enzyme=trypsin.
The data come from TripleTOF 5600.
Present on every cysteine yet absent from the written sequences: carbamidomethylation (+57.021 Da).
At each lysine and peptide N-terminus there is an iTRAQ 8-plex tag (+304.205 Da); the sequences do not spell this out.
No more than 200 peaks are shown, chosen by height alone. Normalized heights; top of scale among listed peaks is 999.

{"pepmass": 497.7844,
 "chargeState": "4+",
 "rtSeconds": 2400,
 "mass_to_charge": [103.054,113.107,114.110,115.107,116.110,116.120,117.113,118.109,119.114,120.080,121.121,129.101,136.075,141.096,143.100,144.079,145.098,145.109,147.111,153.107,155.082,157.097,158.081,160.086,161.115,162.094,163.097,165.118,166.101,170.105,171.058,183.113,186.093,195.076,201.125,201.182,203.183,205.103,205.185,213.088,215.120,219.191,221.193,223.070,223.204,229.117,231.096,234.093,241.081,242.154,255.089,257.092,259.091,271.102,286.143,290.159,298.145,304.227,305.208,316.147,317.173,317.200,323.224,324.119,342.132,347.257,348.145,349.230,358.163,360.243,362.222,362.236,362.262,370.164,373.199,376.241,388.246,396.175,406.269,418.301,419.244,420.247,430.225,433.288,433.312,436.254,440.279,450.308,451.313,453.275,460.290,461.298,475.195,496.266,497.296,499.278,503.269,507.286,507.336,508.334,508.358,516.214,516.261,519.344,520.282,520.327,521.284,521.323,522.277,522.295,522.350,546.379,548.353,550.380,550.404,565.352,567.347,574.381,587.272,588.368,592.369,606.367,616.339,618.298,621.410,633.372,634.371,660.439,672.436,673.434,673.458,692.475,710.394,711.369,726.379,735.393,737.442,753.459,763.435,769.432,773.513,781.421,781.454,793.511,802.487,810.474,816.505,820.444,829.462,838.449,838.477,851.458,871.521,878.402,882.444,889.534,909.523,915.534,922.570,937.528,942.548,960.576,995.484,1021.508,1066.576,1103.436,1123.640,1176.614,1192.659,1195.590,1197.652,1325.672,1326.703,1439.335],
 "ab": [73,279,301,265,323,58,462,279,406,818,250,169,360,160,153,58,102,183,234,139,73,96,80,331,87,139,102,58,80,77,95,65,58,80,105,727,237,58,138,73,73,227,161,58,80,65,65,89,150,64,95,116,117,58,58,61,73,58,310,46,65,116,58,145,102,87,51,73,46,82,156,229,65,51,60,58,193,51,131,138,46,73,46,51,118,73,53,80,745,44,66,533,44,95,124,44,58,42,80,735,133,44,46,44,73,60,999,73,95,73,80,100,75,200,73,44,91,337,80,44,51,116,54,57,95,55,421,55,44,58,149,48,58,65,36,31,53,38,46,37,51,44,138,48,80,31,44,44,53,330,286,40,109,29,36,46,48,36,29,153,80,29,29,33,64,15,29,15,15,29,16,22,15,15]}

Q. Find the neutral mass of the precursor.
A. 1987.108 Da. Working: subtract the proton mass 1.00728 from the m/z, then multiply by 4.

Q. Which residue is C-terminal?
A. That is lysine (K).

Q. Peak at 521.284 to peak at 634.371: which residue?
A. The peaks are 113.087 apart, matching leucine or isoleucine (L/I) with residue mass 113.084.

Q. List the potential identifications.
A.
1. TDIFGVEETAIGK: 99%

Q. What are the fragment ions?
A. 451.313: y1 +K, 508.334: y2 +G, 621.410: y3 +I, 793.511: y5 +TA, 521.284: b2 +TD, 634.371: b3 +I, 781.454: b4 +F, 838.449: b5 +G, 937.528: b6 +V, 1066.576: b7 +E, 1195.590: b8 +E, 388.246: y5-H2O^2, 503.269: b2-H2O, 763.435: b4-H2O, 820.444: b5-H2O, 606.367: a3, 113.107: tag reporter, 114.110: tag reporter, 115.107: tag reporter, 116.110: tag reporter, 116.120: tag reporter, 117.113: tag reporter, 118.109: tag reporter, 119.114: tag reporter, 121.121: tag reporter

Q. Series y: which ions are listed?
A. y1, y2, y3 and y5.

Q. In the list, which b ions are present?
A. b2, b3, b4, b5, b6, b7 and b8.

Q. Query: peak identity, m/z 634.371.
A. Peak m/z 634.371 -> b3: the first 3 residues (TDI), charge 1+.